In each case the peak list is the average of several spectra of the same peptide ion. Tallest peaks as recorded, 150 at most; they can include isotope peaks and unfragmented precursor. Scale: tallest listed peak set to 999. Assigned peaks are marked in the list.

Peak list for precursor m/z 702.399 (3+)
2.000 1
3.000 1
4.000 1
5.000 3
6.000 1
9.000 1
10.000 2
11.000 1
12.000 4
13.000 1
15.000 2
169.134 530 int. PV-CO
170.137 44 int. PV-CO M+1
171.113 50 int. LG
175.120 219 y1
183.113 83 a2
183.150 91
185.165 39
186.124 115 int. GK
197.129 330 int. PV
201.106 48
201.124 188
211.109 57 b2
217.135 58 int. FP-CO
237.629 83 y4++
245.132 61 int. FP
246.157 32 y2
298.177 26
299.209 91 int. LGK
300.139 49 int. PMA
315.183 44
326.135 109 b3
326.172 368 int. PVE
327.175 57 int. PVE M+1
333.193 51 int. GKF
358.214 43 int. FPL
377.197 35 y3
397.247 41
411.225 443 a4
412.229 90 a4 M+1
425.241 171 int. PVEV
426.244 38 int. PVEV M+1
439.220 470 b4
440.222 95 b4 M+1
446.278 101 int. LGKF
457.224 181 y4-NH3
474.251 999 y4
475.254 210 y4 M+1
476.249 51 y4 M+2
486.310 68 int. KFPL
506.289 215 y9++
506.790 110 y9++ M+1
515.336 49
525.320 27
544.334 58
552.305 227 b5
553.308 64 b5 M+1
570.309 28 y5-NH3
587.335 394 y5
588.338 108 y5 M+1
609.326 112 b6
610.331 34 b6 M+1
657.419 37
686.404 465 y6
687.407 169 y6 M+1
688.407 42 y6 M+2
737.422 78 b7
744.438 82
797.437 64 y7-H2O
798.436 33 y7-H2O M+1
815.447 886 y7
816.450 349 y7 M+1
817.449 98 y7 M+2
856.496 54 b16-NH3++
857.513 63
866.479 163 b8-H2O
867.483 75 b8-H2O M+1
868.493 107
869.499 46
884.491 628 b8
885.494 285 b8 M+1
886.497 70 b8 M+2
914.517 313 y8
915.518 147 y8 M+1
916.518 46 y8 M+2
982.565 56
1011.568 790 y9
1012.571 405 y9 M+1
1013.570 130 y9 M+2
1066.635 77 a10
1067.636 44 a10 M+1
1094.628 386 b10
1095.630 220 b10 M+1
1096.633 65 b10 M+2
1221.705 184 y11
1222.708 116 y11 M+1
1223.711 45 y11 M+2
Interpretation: Q[-17.0265]VDILGKFPLPVEVIPMAR
Probability: 99%
Formula: C99H161N23O25S
Calculated mass: 2104.1755 Da
Cleavages seen: 16 of 18
Protein: Ribose-5-phosphate isomerase A (rpiA, P0A7Z0)
Organism: Escherichia coli
Order taken from the database: Q1-V2, P9-L10

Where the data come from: Organism of origin: Escherichia coli. Fragmented using HCD.